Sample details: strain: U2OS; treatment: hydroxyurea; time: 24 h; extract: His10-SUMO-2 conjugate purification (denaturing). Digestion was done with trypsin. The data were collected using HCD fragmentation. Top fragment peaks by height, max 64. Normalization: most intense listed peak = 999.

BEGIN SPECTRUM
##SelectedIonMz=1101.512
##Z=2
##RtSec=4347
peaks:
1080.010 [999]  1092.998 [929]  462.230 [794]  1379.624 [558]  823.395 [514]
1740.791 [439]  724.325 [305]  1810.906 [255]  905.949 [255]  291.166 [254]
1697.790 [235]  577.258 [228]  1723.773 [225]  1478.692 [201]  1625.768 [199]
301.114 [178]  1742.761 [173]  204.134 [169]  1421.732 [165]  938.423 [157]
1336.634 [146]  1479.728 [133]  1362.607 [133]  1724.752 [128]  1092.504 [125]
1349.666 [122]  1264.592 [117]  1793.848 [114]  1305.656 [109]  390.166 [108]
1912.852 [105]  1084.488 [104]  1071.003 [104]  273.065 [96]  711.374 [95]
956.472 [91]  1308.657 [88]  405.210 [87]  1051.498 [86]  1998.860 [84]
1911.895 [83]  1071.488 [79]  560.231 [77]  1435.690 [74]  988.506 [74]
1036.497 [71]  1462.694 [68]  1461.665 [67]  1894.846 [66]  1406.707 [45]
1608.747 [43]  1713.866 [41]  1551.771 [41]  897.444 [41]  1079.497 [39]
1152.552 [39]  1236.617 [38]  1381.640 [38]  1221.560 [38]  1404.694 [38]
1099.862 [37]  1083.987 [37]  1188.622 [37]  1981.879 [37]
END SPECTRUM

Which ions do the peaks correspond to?
y2 at 204.134 | b2-H2O at 273.065 | y3 at 291.166 | int PYE at 390.166 | y4 at 405.210 | y5 at 462.230 | y6-NH3 at 560.231 | y6 at 577.258 | y13²⁺ at 711.374 | y7 at 724.325 | y8 at 823.395 | y16-NH3²⁺ at 897.444 | y16²⁺ at 905.949 | y9 at 938.423 | y17²⁺ at 956.472 | y18²⁺ at 1036.497 | y10 at 1051.498 | p-H2O²⁺ at 1092.504 | p-NH3²⁺ at 1092.998 | y11 at 1152.552 | b10 at 1264.592 | y12 at 1308.657 | b11-NH3 at 1362.607 | b11 at 1379.624 | y13-NH3 at 1404.694 | y13 at 1421.732 | b12-NH3 at 1461.665 | b12 at 1478.692 | b13-NH3 at 1608.747 | b13 at 1625.768 | y15 at 1713.866 | b14-NH3 at 1723.773 | b14 at 1740.791 | y16-NH3 at 1793.848 | y16 at 1810.906 | b16-NH3 at 1894.846 | b17-NH3 at 1981.879 | b17 at 1998.860

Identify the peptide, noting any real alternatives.
[+43.0058]-SC[+57.0215]TPYELRTIDVFDGNSGK (confidence 0.99)

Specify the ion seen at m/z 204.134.
m/z 204.134 = y2; the last 2 residues (GK), charge 1+.

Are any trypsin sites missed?
1, on the C-terminal side of R8.

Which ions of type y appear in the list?
y2, y3, y4, y5, y6, y7, y8, y9, y10, y11, y12, y13, y15, y16, y17 and y18.